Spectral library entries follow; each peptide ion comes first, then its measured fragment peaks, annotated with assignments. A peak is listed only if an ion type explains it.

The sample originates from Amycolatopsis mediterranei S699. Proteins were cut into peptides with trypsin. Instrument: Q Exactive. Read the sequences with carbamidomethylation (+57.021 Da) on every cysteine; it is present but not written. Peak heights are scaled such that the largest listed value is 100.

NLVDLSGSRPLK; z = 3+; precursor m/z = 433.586
129.102:23 y1-H2O+
130.086:14 y1-NH3+
147.112:20 y1+
173.129:5 int LS-CO
183.113:25 int LS-H2O
183.149:7 int PL-CO
187.107:14 int VD-CO
200.139:100 a2+
201.123:50 int LS
211.143:5 int PL
215.102:20 int VD
228.134:18 b2+
229.117:11 int DL
327.202:3 b3+
328.184:5 int LVD
329.202:6 y6++
357.247:5 y3+
372.721:26 y7++
388.192:6 int SGSR
429.262:25 y8++
477.767:3 y9-H2O++
486.778:35 y9++
511.269:6 b10-H2O++
536.310:20 y10++
600.380:5 y5+
624.340:17 b6-H2O+
657.403:36 y6+
726.417:6 y7-H2O+
727.412:3 y7-NH3+
744.436:84 y7+
857.519:23 y8+
972.548:23 y9+
Confidence in the match: almost certain

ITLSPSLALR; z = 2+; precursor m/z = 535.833
74.061:3 Imm-T
86.097:100 Imm-L/I
173.129:7 int LS-CO
175.119:11 y1+
187.144:37 a2+
197.128:19 b2-H2O+
201.123:11 int LS
215.139:33 b2+
302.171:7 int TLS
310.212:17 b3-H2O+
328.708:19 y6++
359.241:3 y3+
472.329:2 y4+
559.357:6 y5+
656.408:75 y6+
743.439:53 y7+
838.513:2 y8-H2O+
856.523:66 y8+
957.571:22 y9+
Confidence in the match: almost certain